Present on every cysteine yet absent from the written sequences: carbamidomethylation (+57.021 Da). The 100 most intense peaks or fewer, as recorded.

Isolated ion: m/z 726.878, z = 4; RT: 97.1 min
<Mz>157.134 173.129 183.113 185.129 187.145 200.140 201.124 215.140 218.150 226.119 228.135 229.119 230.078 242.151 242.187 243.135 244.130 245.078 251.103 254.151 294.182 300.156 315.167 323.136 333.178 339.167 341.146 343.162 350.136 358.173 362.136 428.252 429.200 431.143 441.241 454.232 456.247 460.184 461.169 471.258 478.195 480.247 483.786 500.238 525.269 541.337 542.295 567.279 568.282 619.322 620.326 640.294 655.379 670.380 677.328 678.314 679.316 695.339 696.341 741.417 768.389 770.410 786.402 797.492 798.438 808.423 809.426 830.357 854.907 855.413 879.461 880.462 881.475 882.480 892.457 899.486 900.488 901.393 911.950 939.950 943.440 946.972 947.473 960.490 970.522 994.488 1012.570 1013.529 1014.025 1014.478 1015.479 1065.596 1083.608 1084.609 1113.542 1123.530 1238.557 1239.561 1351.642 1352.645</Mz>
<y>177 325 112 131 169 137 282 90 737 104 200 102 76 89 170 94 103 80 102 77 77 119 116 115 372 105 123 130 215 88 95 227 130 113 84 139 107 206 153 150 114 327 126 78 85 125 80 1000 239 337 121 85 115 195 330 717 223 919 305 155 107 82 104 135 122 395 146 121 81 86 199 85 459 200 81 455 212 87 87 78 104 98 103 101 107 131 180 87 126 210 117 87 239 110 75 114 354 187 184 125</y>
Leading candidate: IKADIEAGTLALNDKIDEDAIQSFDAK [high]
PTMs: none
Molecular formula: C126H206N32O46
Theoretical neutral mass: 2903.4764 Da
Bond coverage: 21 of 26
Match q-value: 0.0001
Protein: peptidylprolyl isomerase (HMPREF0397_0661, D5RBS6)
Location: 458-484
Ion assignments: y2 +AK (218.150), y3 +D (333.178), y4 +F (480.247), y5 +S (567.279), y6 +Q (695.339), y7 +I (808.423), y8 +A (879.461), y9 +D (994.488), y10 +E (1123.530), y11 +D (1238.557), y12 +I (1351.642), y15^2 +NDK (854.907), y17^2 +AL (946.972), b2 +IK (242.187), b4 +AD (428.252), b5 +I (541.337), b6 +E (670.380), b7 +A (741.417), b8 +G (798.438), b9 +T (899.486), b10 +L (1012.570), b11 +A (1083.608), b19^2 (1013.529), y2-H2O (200.140), y2-NH3 (201.124), y3-H2O (315.167), y6-H2O (677.328), y6-NH3 (678.314), y6-H2O^2 (339.167), b9-H2O (881.475), b9-H2O^2 (441.241), b11-H2O (1065.596), int LA-CO (157.134), int LA (185.129), int TL-CO (187.145), int TL (215.140), int LN (228.135), int DI (229.119), int ND (230.078), int IQ (242.151), int IE (243.135), int DK (244.130), int DE (245.078), int ADI (300.156), int LND (343.162), int SFD (350.136), int NDK (358.173), int ADIE (429.200), int DEDA (431.143), int LNDK (471.258), int QSFD (478.195), y5 isotope (568.282), y6-NH3 isotope (679.316), y6 isotope (696.341), y7 isotope (809.426), y15^2 isotope (855.413), y8 isotope (880.462), b9-H2O isotope (882.480), b9 isotope (900.488), y17^2 isotope (947.473), b19^2 isotope (1014.025), b11 isotope (1084.609), y11 isotope (1239.561), y12 isotope (1352.645)

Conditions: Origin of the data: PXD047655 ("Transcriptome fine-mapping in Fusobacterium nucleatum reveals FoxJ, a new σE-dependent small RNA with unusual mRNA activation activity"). The sample originates from Fusobacterium nucleatum subsp. nucleatum ATCC 23726. Sample details: strain: ATCC 23726; material: cells; genome: NZ_CP028109.1. Digestion of the proteins employed trypsin. Fragment spectra were generated by HCD and measured on Orbitrap Fusion.